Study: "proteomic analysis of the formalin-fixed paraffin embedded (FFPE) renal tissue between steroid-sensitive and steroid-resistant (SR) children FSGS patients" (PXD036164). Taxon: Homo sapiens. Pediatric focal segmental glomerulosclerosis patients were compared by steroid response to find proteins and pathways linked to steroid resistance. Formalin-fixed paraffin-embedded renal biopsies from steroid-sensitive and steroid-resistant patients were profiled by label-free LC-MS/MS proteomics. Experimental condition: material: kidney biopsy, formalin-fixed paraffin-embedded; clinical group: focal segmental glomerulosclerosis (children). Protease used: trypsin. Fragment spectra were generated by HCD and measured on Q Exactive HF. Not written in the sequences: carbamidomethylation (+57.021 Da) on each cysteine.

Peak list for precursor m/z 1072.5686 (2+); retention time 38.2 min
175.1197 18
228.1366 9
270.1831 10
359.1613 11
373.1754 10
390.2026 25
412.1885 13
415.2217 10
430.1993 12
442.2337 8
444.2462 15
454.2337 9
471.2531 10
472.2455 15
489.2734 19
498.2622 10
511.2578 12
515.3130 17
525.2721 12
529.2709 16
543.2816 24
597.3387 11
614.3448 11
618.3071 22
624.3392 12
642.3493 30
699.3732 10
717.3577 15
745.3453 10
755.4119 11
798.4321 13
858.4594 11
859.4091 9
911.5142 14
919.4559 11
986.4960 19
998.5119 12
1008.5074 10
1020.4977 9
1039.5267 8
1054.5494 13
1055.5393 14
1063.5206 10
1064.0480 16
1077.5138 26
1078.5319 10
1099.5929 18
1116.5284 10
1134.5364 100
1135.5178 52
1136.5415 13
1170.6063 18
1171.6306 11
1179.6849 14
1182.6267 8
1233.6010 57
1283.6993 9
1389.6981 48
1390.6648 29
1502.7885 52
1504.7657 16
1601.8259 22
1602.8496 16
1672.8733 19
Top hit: LSDGVAVLK(+27.99)VGGTSDVEVNEK - probable
PTMs: formylation on K9
Chemical formula: C91H154N24O35
Monoisotopic mass: 2143.1008 Da
Precursor error: +10.2 ppm
Intensity explained: 57%
Organism: Homo sapiens
Order taken from the database: L1-G4, S14-V16, N19-K21
Matched peaks: y3 = 390.2026, y4 = 489.2734, y5 = 618.3071, y8 = 919.4559, y9 = 1020.4977, y10 = 1077.5138, y11 = 1134.5364, y12 = 1233.6010, y13 = 1389.6981, y14 = 1502.7885, y15 = 1601.8259, y16 = 1672.8733, b4 = 373.1754, b5 = 472.2455, b6 = 543.2816, b7 = 642.3493, b9 = 911.5142, y4-H2O = 471.2531, y6-H2O = 699.3732, y11-H2O = 1116.5284, b5-H2O = 454.2337, b6-H2O = 525.2721, b7-H2O = 624.3392, b16-NH3^2 = 755.4119, a5 = 444.2462, p-NH3^2 = 1064.0480, GVA internal = 228.1366, LK(+27.99) internal = 270.1831, SDGV internal = 359.1613, VEVN internal = 442.2337